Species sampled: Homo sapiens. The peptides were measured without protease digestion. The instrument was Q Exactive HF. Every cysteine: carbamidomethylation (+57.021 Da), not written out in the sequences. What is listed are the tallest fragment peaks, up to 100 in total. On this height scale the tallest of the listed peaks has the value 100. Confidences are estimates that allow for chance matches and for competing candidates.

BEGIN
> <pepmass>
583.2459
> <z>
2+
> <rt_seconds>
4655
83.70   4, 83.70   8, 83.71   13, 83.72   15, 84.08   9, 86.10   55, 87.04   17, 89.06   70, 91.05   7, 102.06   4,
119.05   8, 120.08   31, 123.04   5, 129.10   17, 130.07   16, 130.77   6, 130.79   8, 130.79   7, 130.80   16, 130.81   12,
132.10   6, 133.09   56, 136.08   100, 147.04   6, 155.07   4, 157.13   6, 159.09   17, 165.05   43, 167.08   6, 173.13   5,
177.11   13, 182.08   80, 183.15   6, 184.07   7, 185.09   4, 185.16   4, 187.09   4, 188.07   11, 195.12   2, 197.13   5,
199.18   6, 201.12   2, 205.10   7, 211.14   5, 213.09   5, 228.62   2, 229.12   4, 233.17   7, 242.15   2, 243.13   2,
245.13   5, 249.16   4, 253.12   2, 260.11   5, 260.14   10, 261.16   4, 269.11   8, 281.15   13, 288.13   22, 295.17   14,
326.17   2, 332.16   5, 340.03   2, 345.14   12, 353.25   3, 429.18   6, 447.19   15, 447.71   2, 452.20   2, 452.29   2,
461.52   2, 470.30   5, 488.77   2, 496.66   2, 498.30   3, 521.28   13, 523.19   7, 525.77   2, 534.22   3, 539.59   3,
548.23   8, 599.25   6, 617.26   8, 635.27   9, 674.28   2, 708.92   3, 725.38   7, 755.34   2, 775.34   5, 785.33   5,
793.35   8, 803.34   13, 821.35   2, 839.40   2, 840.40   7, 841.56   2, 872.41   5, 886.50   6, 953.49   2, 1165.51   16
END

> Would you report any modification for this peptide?
No modification to report.

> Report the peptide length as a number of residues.
Length: 9 residues.

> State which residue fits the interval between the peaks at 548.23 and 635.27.
Observed 87.04, residue mass 87.03, matched to serine (S).

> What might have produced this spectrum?
#1 TPFSDSWYY, 99%

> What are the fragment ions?
182.08 y1
345.14 y2
548.23 b5
635.27 b6
821.35 b7
617.26 b6-H2O
803.34 b7-H2O
332.16 internal PFS
447.19 internal PFSD
534.22 internal PFSDS
120.08 imm F
136.08 imm Y
159.09 imm W

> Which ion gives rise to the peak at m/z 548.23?
m/z 548.23 is due to b5, that is, the first 5 residues (TPFSD), charge 1+.

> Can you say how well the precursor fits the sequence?
Calculated m/z: 583.2455; error: +0.7 ppm.

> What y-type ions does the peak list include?
y1 and y2.